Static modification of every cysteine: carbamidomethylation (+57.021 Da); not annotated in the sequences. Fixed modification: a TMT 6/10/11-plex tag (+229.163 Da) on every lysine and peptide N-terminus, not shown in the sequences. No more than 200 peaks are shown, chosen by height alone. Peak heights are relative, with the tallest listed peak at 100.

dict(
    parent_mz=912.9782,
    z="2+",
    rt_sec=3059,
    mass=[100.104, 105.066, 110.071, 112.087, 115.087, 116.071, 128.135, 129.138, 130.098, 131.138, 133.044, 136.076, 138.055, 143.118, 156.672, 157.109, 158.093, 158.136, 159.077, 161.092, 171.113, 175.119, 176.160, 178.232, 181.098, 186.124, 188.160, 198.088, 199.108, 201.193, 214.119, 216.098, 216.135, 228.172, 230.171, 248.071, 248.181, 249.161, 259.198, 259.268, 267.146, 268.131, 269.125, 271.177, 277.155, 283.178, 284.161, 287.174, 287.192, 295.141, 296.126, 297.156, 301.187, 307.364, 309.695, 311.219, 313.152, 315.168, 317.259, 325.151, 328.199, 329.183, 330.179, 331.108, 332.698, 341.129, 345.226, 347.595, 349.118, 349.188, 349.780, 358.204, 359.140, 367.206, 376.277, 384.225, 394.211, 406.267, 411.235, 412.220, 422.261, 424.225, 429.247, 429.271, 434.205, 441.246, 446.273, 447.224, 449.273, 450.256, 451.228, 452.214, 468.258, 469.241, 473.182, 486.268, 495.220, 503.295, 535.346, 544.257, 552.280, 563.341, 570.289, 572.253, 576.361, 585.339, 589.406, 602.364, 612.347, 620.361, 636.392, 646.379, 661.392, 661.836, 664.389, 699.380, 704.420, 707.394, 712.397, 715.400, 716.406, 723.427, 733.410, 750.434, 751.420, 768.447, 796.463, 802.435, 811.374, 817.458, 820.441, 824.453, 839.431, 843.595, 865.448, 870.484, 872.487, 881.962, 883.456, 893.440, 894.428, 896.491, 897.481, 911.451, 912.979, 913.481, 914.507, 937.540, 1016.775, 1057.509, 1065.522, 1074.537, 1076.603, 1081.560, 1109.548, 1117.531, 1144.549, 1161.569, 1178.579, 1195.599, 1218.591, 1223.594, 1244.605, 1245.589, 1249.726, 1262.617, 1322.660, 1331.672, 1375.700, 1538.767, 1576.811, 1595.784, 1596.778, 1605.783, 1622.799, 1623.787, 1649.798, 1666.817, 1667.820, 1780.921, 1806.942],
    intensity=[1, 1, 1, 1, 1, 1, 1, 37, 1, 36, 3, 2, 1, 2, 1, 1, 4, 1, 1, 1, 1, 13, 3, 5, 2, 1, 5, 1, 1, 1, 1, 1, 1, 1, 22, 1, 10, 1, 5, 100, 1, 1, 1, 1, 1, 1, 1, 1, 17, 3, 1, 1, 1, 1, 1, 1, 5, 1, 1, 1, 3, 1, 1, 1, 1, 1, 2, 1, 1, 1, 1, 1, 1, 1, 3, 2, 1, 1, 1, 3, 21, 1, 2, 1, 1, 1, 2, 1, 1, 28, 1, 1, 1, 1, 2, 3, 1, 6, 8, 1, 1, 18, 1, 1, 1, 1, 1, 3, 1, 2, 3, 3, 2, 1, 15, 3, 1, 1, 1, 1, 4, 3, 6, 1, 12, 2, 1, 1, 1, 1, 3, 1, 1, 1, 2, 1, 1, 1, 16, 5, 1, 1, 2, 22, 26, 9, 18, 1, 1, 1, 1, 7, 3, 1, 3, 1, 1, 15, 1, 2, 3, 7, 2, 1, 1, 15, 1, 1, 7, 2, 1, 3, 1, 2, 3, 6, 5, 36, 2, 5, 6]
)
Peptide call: GYLTSCPTNVGTGLR, 99%
Calculated mass: 1823.9403 Da
Share of listed intensity explained: 57%
Bonds covered: 12 of 14
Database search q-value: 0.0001
Source protein: Protein-arginine kinase (mcsB, P37570)
Organism: Bacillus subtilis
Observed mass: 1823.942 Da
Matched peaks: 112.087 (immonium R-NH3), 128.135 (reporter ion), 129.138 (reporter ion), 131.138 (reporter ion), 133.044 (immonium C(cam)), 136.076 (immonium Y), 143.118 (int(GL-CO)), 157.109 (y(1)-H2O), 158.093 (y(1)-NH3), 159.077 (int(GT)), 171.113 (int(GL)), 175.119 (y(1)), 181.098 (int(PT-H2O)), 186.124 (int(NV-CO)), 198.088 (int(TN-H2O)), 199.108 (int(PT)), 214.119 (int(NV)), 216.098 (int(TN)), 230.171 (cleaved tag), 248.071 (int(SC)), 249.161 (int(YL-CO)), 259.198 (a(1)), 271.177 (y(2)-NH3), 277.155 (int(YL)), 287.192 (b(1)), 295.141 (int(PTN-H2O)), 297.156 (int(TNV-H2O)), 313.152 (int(PTN)), 315.168 (int(TNV)), 328.199 (y(3)-NH3), 329.183 (int(GTGL)), 331.108 (int(TSC-H2O)), 341.129 (int(CPT-H2O)), 345.226 (y(3)), 349.118 (int(TSC)), 359.140 (int(CPT)), 412.220 (int(PTNV)), 422.261 (a(2)), 429.247 (y(4)-NH3), 446.273 (y(4)), 450.256 (b(2)), 469.241 (int(PTNVG)), 473.182 (int(CPTN)), 486.268 (y(5)-NH3), 503.295 (y(5)), 535.346 (a(3)), 563.341 (b(3)), 570.289 (int(PTNVGT)), 585.339 (y(6)-NH3), 602.364 (y(6)), 636.392 (a(4)), 646.379 (b(4)-H2O), 664.389 (b(4)), 699.380 (y(7)-NH3), 716.406 (y(7)), 723.427 (a(5)), 733.410 (b(5)-H2O), 751.420 (b(5)), 817.458 (y(8)), 893.440 (b(6)-H2O), 896.491 (y(9)-H2O), 897.481 (y(9)-NH3), 912.979 (p^2+), 913.481 (p^2+ 13C), 1057.509 (y(10)-NH3), 1074.537 (y(10)), 1081.560 (a(8)), 1109.548 (b(8)), 1144.549 (y(11)-NH3), 1161.569 (y(11)), 1195.599 (a(9)), 1223.594 (b(9)), 1244.605 (y(12)-H2O), 1245.589 (y(12)-NH3), 1262.617 (y(12)), 1322.660 (b(10)), 1375.700 (y(13)), 1538.767 (y(14))

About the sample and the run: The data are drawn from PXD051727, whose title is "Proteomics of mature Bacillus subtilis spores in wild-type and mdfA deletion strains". Organism of origin: Bacillus subtilis PY79. Sample details: strain: PY79; material: mature spores; extract: high pH reversed-phase peptide fraction; fraction: 5. Digestion was done with trypsin. Acquisition instrument: Orbitrap Fusion.